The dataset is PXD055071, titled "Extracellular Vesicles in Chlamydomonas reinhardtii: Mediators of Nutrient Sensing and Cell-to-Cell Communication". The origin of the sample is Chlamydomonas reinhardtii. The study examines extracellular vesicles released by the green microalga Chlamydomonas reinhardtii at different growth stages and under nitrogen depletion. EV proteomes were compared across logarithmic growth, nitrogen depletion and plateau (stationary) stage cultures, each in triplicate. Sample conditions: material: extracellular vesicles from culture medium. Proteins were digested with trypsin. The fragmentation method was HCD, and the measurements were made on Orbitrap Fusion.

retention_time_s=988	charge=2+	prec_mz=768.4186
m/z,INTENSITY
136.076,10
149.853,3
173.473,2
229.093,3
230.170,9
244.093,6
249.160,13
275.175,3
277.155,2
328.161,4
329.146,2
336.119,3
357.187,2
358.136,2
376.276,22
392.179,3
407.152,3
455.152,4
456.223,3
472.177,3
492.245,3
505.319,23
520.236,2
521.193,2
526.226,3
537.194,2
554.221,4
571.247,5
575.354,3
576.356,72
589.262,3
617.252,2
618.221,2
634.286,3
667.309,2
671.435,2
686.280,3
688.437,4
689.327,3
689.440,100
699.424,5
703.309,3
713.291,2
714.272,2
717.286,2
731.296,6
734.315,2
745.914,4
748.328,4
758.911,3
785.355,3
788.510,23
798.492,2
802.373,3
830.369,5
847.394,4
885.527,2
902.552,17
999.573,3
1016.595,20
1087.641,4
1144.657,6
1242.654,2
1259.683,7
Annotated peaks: 376.276 y_1 +K(+229.16), 505.319 y_2 +E, 576.356 y_3 +A, 689.440 y_4 +I, 788.510 y_5 +V, 902.552 y_6 +N, 1016.595 y_7 +N, 1087.641 y_8 +A, 1144.657 y_9 +G, 1259.683 y_10 +D, 277.155 b_2 +LY, 392.179 b_3 +D, 520.236 b_5 +GA, 634.286 b_6 +N, 748.328 b_7 +N, 847.394 b_8 +V, 671.435 y_4-H2O, 885.527 y_6-NH3, 999.573 y_7-NH3, 1242.654 y_10-NH3, 617.252 b_6-NH3, 731.296 b_7-NH3, 830.369 b_8-NH3, 249.160 a_2, 492.245 a_5, 229.093 int NN, 244.093 int DGA, 328.161 int NNV, 336.119 int YDG, 358.136 int DGAN, 136.076 Imm-Y, 230.170 cleaved tag
Peptide matches:
1) LYDGANNVIAEK(+229.16): 0.99
Modified residues: a TMT 6/10/11-plex tag on K12
Formula: C65[13C]4H111N16[15N]O22
Theoretical neutral mass: 1534.8194 Da
Precursor error: +2.1 ppm
Order not fixed by the main ion series: L1-Y2